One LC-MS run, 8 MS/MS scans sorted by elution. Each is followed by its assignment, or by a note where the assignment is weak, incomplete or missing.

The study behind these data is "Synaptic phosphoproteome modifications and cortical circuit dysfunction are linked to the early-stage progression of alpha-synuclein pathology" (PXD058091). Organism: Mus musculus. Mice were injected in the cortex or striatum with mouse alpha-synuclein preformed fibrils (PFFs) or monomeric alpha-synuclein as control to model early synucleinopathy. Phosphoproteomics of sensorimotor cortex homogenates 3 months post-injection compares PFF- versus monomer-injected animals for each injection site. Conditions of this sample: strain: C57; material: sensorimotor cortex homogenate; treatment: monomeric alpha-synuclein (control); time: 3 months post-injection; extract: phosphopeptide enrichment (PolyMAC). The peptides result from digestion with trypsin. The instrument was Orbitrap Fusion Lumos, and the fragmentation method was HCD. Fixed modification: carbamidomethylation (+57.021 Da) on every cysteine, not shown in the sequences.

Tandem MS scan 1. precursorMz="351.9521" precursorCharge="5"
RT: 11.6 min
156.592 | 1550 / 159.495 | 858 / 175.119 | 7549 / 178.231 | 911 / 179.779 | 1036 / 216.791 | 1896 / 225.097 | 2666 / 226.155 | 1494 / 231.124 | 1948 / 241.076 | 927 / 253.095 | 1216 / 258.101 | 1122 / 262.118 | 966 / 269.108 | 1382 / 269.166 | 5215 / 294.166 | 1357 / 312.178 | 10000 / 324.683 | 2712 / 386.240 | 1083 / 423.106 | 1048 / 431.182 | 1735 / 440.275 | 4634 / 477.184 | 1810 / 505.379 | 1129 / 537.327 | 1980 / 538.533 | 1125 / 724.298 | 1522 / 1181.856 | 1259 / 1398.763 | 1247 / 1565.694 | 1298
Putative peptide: MHDSHLS(+79.97)SDEPKHR (0.30); alternatively MHDS(+79.97)HLSSDEPKHR (0.30); alternatively MHDSHLSS(+79.97)DEPKHR (0.30)
The fragments leave the site open.
Protein's organism: Mus musculus
Annotation, assuming the first:
ion	m/z
y2^2+	156.592
y1	175.119
y4^3+	179.779
int. SH	225.097
int. PK	226.155
int. HD	253.095
b2	269.108
y4^2+	269.166
y2-H2O	294.166
y2	312.178
y5-H2O^2+	324.683
y3	440.275
int. HDSH	477.184
y4	537.327

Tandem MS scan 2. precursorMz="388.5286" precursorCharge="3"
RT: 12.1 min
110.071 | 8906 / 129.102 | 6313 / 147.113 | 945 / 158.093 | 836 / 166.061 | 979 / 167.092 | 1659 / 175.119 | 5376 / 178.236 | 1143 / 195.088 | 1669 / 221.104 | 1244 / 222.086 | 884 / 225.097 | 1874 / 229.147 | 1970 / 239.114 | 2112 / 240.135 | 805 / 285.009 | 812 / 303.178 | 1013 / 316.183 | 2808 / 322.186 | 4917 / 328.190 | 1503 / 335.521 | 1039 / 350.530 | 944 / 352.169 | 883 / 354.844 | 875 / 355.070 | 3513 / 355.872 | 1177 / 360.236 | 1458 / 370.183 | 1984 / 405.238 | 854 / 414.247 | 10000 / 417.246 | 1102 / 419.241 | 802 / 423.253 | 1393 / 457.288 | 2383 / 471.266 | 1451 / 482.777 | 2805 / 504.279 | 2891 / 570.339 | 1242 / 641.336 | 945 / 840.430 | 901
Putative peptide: THTRVS(+79.97)VQR (0.80); alternatively none of these (0.20)
Annotation:
ion	m/z
imm. H	110.071
y1-NH3	158.093
y1	175.119
b2-H2O	221.104
b2	239.114
y2	303.178
y8^3+	354.844
p-H3PO4^3+	355.872
y7-H3PO4^2+	414.247
y4-H3PO4	471.266
y8-H3PO4^2+	482.777
y5-H3PO4	570.339

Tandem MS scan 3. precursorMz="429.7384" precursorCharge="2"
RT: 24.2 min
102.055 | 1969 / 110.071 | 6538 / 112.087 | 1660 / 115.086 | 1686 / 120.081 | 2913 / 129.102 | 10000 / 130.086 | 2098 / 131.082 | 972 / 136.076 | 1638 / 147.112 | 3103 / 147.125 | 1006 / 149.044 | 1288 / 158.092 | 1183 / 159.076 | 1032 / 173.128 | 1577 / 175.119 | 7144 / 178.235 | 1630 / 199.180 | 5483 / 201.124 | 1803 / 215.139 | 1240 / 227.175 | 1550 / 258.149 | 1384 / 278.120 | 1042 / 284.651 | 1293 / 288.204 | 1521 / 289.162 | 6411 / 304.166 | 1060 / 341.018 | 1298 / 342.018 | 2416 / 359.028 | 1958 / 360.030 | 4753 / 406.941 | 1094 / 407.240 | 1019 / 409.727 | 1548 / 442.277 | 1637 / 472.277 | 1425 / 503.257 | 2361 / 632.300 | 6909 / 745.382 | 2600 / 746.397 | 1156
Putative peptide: LLEVDNR (0.85); alternatively none of these (0.15)
Mass error: +1.8 ppm
Bond coverage: 5 of 6
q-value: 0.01
Residues whose order the peaks leave open: V4-D5
Annotation:
ion	m/z
imm. E	102.055
imm. R-NH3	112.087
y1-NH3	158.092
y1	175.119
a2	199.180
b2	227.175
y2	289.162
y4	503.257
y5	632.300
y6	745.382

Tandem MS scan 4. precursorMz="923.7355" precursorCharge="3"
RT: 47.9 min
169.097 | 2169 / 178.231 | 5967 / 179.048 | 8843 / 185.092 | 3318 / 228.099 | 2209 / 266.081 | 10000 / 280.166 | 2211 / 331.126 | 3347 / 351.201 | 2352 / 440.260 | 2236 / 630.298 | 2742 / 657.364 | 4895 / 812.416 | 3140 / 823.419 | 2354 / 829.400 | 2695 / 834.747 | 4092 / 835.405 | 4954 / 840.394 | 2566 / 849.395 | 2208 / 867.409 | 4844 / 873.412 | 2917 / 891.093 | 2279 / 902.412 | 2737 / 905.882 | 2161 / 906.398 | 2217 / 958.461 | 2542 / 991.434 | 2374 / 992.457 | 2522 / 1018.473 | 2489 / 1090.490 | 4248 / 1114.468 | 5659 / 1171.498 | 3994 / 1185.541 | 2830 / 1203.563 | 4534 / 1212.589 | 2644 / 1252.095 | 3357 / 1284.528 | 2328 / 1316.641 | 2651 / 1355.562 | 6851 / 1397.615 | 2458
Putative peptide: S(+79.97)RTLSQSSESGTLPSGPPGHTMEVSC (0.50); alternatively SRT(+79.97)LSQSSESGTLPSGPPGHTMEVSC (0.15); alternatively SRTLS(+79.97)QSSESGTLPSGPPGHTMEVSC (0.10); alternatively SRTLSQS(+79.97)SESGTLPSGPPGHTMEVSC (0.05); alternatively none of these (0.20)
The fragments leave the site open.
Annotation, assuming the first:
ion	m/z
y1	179.048
y2	266.081
b4-H3PO4	440.260
b9-H3PO4	958.461
y10	1114.468
y11	1171.498
b12-H3PO4	1203.563
b12-NH3	1284.528
b13-H3PO4	1316.641
y13	1355.562

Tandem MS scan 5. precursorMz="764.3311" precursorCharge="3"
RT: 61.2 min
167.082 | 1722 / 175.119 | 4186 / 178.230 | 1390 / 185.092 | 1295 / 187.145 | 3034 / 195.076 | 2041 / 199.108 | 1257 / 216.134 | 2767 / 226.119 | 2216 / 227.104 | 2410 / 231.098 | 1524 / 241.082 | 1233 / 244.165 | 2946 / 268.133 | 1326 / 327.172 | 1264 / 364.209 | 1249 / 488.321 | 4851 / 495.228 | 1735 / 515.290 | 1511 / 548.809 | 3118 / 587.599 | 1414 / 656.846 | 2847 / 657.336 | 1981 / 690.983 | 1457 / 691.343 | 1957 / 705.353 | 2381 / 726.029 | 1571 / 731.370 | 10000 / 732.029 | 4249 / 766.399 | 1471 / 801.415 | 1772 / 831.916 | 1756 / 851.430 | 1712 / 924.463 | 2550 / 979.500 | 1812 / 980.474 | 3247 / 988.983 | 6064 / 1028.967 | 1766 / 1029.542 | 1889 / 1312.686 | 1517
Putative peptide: no reliable match

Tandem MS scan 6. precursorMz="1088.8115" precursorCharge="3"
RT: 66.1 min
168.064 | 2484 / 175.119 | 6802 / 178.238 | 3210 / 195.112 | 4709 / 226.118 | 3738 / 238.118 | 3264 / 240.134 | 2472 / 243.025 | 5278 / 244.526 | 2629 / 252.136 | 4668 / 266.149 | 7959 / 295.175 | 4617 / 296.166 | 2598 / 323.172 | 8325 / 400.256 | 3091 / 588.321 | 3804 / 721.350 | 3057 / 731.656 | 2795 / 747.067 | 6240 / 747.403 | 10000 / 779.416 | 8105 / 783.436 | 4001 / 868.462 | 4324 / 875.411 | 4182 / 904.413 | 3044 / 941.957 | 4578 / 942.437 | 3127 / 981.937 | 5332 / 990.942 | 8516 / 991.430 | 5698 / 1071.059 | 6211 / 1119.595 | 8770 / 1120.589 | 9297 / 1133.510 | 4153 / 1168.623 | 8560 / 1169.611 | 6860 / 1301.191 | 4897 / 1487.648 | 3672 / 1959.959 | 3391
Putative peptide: not identified

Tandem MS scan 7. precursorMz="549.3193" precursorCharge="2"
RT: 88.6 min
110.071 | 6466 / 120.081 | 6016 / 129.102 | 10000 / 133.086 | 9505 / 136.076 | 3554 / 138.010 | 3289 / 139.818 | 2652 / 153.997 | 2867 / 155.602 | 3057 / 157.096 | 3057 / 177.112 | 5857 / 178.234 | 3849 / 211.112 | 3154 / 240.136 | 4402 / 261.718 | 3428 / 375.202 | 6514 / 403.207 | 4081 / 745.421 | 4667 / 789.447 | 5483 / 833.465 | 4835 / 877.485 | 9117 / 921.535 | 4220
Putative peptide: no peptide assigned

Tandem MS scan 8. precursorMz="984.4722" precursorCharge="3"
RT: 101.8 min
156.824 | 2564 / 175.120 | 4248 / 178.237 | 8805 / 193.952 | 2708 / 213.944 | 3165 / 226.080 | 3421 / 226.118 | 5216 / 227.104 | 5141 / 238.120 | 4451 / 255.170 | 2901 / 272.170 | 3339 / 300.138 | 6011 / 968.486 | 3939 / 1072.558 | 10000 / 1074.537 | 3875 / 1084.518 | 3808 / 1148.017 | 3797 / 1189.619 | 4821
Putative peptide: no confident match